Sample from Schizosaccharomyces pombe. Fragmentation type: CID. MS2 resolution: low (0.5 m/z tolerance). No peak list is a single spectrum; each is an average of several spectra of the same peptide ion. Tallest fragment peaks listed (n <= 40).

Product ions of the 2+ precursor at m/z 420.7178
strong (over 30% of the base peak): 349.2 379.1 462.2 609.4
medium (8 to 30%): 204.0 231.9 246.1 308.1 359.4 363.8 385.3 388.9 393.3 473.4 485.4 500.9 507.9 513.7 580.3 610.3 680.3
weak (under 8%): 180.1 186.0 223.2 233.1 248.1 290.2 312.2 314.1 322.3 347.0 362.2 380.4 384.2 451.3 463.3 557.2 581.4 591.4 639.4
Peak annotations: 204.0 is a2; 231.9 is b2 or y4(2+); 248.1 is y2; 349.2 is y3; 379.1 is b3; 462.2 is y4; 463.3 is y4 M+1; 609.4 is y5; 610.3 is y5 M+1; 680.3 is y6
Candidate peptides:
1. C(+57.02)AFITTK: 0.99
Mods: carbamidomethylation on C1; Share of listed intensity explained: 50%; Bonds covered: 5 of 6; Source protein: Uncharacterized protein C11D3.15 (SPAC11D3.15, Q10094); Position in protein: 93-99; Species: Schizosaccharomyces pombe